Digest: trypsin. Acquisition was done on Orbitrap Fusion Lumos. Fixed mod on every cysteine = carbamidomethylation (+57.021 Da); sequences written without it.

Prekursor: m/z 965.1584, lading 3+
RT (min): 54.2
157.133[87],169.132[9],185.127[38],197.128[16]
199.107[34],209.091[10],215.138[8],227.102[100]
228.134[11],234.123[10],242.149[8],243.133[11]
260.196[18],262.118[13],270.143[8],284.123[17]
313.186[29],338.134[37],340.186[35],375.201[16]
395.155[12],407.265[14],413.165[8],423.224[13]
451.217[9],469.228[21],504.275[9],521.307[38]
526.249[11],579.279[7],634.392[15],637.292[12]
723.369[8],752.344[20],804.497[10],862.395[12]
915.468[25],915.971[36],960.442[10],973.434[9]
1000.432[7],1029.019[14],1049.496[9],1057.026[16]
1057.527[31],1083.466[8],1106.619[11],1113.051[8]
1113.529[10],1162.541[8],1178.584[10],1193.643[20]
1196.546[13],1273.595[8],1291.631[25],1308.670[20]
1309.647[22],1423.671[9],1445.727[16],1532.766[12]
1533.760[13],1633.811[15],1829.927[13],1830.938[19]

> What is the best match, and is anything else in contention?
AIQPELEGPEPVTSHDSSTNGLINFIK
Assignment confidence: secure

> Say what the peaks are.
157.133 = a2, 185.127 = b2, 260.196 = y2, 284.123 = int(EGP), 313.186 = b3, 340.186 = int(PEL), 375.201 = int(INF), 407.265 = y3, 413.165 = int(EGPE), 423.224 = int(PEPV), 469.228 = int(PELE), 504.275 = y4-NH3, 521.307 = y4, 526.249 = int(PELEG), 634.392 = y5, 637.292 = int(PVTSHD), 723.369 = y13^2, 804.497 = y7, 915.468 = y17^2, 915.971 = y17^2 13C, 1057.026 = y20^2, 1057.527 = y20^2 13C, 1106.619 = y10, 1193.643 = y11, 1308.670 = y12, 1445.727 = y13, 1532.766 = y14, 1533.760 = y14 13C, 1633.811 = y15, 1829.927 = y17, 1830.938 = y17 13C

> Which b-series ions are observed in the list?
b2 and b3.

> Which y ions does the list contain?
y2, y3, y4, y5, y7, y10, y11, y12, y13, y14, y15, y17 and y20.

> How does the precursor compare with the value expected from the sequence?
Against the calculated m/z of 965.1574, the error is +1.0 ppm.